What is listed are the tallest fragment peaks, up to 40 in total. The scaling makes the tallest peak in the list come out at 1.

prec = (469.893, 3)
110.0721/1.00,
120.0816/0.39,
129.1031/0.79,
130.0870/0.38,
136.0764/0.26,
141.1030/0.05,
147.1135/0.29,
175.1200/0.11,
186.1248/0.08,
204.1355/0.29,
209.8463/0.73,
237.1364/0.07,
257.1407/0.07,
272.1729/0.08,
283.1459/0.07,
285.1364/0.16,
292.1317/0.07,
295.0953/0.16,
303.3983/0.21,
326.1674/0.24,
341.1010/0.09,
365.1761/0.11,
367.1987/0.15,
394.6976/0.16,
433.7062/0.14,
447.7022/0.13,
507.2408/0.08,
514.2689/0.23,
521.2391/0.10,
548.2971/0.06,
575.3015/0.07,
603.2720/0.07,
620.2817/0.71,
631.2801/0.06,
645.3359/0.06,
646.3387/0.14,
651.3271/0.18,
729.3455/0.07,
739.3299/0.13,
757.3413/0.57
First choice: GSFRGDHHFYGK 0.99
Modifications: none
Elemental formula: C64H86N20O17
Theoretical neutral mass: 1406.6480 Da
Intensity explained: 74%
Cleavages seen: 7 of 11
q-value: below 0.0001
Measured neutral mass: 1406.657 Da
Residues whose order the peaks leave open: G1-F3, R4-D6
Marked peaks:
- 110.0721: Imm-H
- 129.1031: y1-H2O
- 620.2817: b6
- 757.3413: b7
- 120.0816: Imm-F
- 130.0870: y1-NH3
- 147.1135: y1
- 204.1355: y2
- 136.0764: Imm-Y
- 326.1674: y5(2+)
- 514.2689: y4
- 651.3271: y5
- 285.1364: int. HF
- 394.6976: y6(2+)
- 367.1987: y3
- 739.3299: b7-H2O
- 447.7022: b8(2+)
- 521.2391: b9(2+)
- 186.1248: y2-H2O
- 257.1407: int. HF-CO
- 292.1317: b3
- 729.3455: a7
- 631.2801: b11(2+)

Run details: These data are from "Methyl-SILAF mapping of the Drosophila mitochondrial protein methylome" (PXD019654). The sample was taken from Drosophila melanogaster. Proteins were cut into peptides with trypsin. How were the ions fragmented? By HCD.